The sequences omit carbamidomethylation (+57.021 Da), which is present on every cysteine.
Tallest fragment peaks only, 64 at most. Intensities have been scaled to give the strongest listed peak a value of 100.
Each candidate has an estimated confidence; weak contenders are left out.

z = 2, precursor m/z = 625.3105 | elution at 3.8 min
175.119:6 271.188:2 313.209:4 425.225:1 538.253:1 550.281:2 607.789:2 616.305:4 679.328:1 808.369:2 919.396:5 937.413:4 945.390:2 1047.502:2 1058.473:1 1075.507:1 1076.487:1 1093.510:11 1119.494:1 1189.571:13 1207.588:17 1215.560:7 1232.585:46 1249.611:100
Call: RREEEMMIR - confident, 99%
Modifications: none
Formula: C49H88N18O16S2
Monoisotopic mass: 1248.6067 Da
Precursor error: -0.2 ppm
Cleavages seen: 6 of 8
Order not fixed by the main ion series: M6-I8
Fragment annotation: y1 at 175.12 | b2 at 313.21 | b3-NH3 at 425.23 | b8++ at 538.25 | y4 at 550.28 | parent-H2O++ at 616.31 | y5 at 679.33 | y6 at 808.37 | y7-H2O at 919.40 | y7 at 937.41 | b7-NH3 at 945.39 | a8 at 1047.50 | b8-NH3 at 1058.47 | b8 at 1075.51 | y8-NH3 at 1076.49 | y8 at 1093.51 | parent at 1249.61

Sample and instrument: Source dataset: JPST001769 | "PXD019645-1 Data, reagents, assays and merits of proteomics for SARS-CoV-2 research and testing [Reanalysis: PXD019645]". Enzyme: trypsin. The instrument used was Orbitrap Fusion Lumos.